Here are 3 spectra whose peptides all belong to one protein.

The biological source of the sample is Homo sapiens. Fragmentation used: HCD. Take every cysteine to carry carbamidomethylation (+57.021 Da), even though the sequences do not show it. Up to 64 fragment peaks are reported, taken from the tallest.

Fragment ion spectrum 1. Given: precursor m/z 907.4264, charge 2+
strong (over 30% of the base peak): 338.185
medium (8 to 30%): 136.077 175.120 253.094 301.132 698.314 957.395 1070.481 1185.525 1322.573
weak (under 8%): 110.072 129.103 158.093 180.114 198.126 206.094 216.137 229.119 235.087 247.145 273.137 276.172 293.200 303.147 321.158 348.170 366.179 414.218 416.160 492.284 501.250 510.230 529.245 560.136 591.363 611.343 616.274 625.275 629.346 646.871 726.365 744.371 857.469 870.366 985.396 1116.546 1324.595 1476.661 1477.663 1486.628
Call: KSLYHDISGDTSGDYR - 99%
Peak labels: 110.072 (immonium H) | 136.077 (immonium Y) | 158.093 (y1-NH3) | 175.120 (y1) | 198.126 (b2-H2O) | 216.137 (b2) | 229.119 (DI internal) | 253.094 (HD internal) | 273.137 (YH-CO internal) | 301.132 (YH internal) | 321.158 (y2-NH3) | 338.185 (y2) | 366.179 (HDI internal) | 414.218 (LYH internal) | 416.160 (YHD internal) | 492.284 (b4) | 501.250 (b9^2) | 510.230 (y4) | 529.245 (LYHD internal) | 611.343 (b5-H2O) | 629.346 (b5) | 698.314 (y6) | 726.365 (b6-H2O) | 744.371 (b6) | 857.469 (b7) | 870.366 (y8) | 957.395 (y9) | 1070.481 (y10) | 1116.546 (b10) | 1185.525 (y11) | 1322.573 (y12) | 1476.661 (b14) | 1477.663 (b14 M+1)

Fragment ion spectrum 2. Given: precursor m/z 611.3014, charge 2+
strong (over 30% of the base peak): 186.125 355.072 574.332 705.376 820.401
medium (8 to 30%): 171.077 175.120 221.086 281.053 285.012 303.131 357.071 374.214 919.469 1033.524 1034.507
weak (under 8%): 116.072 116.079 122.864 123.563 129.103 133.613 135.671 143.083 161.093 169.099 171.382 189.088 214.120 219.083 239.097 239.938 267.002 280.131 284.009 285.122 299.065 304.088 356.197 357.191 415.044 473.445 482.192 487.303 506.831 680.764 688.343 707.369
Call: STNVDMSLAQR - 99%
Peak labels: 161.093 (a2) | 171.077 (b2-H2O) | 175.120 (y1) | 186.125 (NV-CO internal) | 189.088 (b2) | 214.120 (NV internal) | 219.083 (MS internal) | 285.122 (b3-H2O) | 303.131 (b3) | 357.191 (y3-NH3) | 374.214 (y3) | 487.303 (y4) | 574.332 (y5) | 688.343 (y6-NH3) | 705.376 (y6) | 820.401 (y7) | 919.469 (y8) | 1033.524 (y9)

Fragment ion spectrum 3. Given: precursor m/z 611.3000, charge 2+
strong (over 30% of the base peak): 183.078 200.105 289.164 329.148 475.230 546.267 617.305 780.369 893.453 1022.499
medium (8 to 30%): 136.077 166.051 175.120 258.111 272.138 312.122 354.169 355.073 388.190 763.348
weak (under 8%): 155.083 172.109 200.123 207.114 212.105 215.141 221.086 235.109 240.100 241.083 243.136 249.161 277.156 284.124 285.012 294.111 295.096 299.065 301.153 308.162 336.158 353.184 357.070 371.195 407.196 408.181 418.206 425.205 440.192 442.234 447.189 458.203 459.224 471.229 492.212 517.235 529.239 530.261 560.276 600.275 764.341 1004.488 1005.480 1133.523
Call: AQELYAAGENR - 99%
Peak labels: 136.077 (immonium Y) | 172.109 (a2) | 175.120 (y1) | 183.078 (b2-NH3) | 200.105 (b2) | 207.114 (YA-CO internal) | 215.141 (EL-CO internal) | 235.109 (YA internal) | 240.100 (QE-H2O internal) | 243.136 (EL internal) | 249.161 (LY-CO internal) | 258.111 (QE internal) | 272.138 (y2-NH3) | 277.156 (LY internal) | 289.164 (y2) | 301.153 (a3) | 312.122 (b3-NH3) | 329.148 (b3) | 353.184 (QEL-H2O internal) | 371.195 (QEL internal) | 418.206 (y3) | 425.205 (b4-NH3) | 442.234 (b4) | 458.203 (y4-NH3) | 475.230 (y4) | 529.239 (y5-NH3) | 546.267 (y5) | 600.275 (y6-NH3) | 617.305 (y6) | 763.348 (y7-NH3) | 780.369 (y7) | 893.453 (y8) | 1004.488 (y9-H2O) | 1005.480 (y9-NH3) | 1022.499 (y9) | 1133.523 (y10-NH3)

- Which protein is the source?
  Annexin A11 (ANXA11, P50995).

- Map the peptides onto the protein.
  STNVDMSLAQR (349-359), AQELYAAGENR (361-371), KSLYHDISGDTSGDYR (479-494).

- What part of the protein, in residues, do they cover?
  38 of its 505 residues (8%).